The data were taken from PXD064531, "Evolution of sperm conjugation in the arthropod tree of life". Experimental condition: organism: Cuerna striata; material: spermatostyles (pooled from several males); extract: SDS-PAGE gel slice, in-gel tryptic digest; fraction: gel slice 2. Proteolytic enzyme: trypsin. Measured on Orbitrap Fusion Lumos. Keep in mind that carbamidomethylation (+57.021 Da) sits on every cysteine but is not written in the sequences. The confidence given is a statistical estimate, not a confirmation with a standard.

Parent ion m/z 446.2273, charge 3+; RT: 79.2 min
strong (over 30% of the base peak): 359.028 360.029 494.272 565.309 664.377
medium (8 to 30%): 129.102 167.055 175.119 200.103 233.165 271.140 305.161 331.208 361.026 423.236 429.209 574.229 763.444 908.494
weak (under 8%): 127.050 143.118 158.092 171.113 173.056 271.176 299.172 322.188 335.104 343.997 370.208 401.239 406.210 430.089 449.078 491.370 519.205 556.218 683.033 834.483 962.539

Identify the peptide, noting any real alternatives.
GDMAGAAVVAATFR
Match confidence: 99%

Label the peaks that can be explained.
565.309: y5, 664.377: y6, 494.272: y4, 423.236: y3, 175.119: y1, 200.103: int(AGA), 763.444: y7, 305.161: y2-17, 574.229: b7, 271.140: int(AGAA), 834.483: y8, 299.172: int(GAAV), 322.188: y2, 158.092: y1-17, 962.539: y10, 171.113: int(AV), 143.118: int(AV-28), 406.210: y3-17, 556.218: b7-18, 173.056: b2

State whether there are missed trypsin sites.
Zero missed sites.

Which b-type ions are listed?
b2 and b7.

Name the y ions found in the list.
y1, y2, y3, y4, y5, y6, y7, y8 and y10.

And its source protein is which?
Cytosol aminopeptidase (g.25466, A0A1B6F785, Cuerna arida), residues 328 to 341.